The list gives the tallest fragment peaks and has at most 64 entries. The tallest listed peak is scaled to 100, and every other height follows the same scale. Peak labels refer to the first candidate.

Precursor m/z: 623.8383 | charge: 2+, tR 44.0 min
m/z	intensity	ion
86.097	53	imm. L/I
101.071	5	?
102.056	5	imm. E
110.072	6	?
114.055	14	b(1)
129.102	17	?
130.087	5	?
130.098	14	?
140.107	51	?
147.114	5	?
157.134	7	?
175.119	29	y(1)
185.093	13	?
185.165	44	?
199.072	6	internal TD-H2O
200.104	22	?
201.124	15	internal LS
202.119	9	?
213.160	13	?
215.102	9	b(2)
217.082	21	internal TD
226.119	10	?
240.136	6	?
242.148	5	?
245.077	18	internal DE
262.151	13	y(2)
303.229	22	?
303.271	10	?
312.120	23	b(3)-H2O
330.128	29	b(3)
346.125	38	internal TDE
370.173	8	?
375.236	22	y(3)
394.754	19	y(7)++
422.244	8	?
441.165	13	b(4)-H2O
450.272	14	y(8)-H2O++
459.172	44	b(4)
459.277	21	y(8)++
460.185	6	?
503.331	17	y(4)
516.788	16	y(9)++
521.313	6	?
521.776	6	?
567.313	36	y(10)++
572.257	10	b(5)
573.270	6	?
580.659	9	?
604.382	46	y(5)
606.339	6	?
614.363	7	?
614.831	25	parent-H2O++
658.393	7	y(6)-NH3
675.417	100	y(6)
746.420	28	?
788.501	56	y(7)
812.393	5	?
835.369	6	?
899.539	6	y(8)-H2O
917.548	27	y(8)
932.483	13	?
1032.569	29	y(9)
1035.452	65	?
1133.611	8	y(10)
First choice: (ac)-ATDELATKLSR
Assignment confidence: 99%
Formula: C52H91N15O20 | Calculated mass: 1245.6565 Da | Explained intensity: 64% | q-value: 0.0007 | Protein's organism: Homo sapiens | Precursor neutral mass: 1245.662 Da

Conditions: The sample was obtained from Homo sapiens. Recorded for this sample: run type: blank. Peptides were generated by digestion with trypsin. Instrument: Q Exactive HF (fragmentation by HCD).